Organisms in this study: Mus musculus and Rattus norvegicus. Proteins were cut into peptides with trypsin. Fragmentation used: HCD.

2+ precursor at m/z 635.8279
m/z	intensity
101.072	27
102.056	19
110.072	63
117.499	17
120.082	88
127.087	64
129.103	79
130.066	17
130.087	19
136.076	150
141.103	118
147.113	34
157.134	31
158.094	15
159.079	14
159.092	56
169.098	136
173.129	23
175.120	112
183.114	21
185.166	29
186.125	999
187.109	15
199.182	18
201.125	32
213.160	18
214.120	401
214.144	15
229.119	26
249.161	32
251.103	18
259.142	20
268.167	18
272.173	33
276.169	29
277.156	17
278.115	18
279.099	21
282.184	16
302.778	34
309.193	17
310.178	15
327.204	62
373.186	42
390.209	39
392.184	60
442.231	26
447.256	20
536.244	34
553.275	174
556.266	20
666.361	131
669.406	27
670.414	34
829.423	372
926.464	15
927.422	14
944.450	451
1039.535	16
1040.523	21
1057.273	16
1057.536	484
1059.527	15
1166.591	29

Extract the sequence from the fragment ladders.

For the precursor at m/z 635.8279 in charge state 2+, the neutral mass is 1269.641 Da.

y ions in order from the C-terminus, measured from water plus a proton (19.018):
y1 175.120: +156.102 = R
y2 276.169: +101.049 = T
y3 390.209: +114.040 = N
y4 553.275: +163.066 = Y
y5 666.361: +113.086 = L/I
y6 829.423: +163.062 = Y
y7 944.450: +115.027 = D
y8 1057.536: +113.086 = L/I
From the last y ion to the whole peptide (MH+): 213.11 = a gap consistent with G + R, or N + V

Stepping through the b ions from the N-terminus, beginning from a proton (1.007):
b2 214.120: +213.113 = a gap consistent with G + R, or N + V
b3 327.204: +113.084 = L/I
b4 442.231: +115.027 = D

Combined: {213.113}LDYLYNTR. These steps give only the mass of each gap. I and L are not distinguished.

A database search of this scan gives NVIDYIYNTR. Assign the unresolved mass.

Gap 213.113 -> NV (213.111)
Whole peptide: calculated 1269.635 Da, measured 1269.641.

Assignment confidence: confident, 99%
Explained peaks:
mz,ion
136.076,imm(Y)
158.094,y1-NH3
175.120,y1
185.166,internal-VI-CO
186.125,a2
201.125,internal-ID-CO
213.160,internal-VI
214.120,b2
229.119,internal-ID
249.161,internal-YI-CO
251.103,internal-DY-CO
259.142,y2-NH3
276.169,y2
277.156,internal-YI
278.115,internal-YN
279.099,internal-DY
309.193,b3-H2O
310.178,b3-NH3
327.204,b3
373.186,y3-NH3
390.209,y3
392.184,internal-IDY
442.231,b4
536.244,y4-NH3
553.275,y4
666.361,y5
829.423,y6
927.422,y7-NH3
944.450,y7
1057.536,y8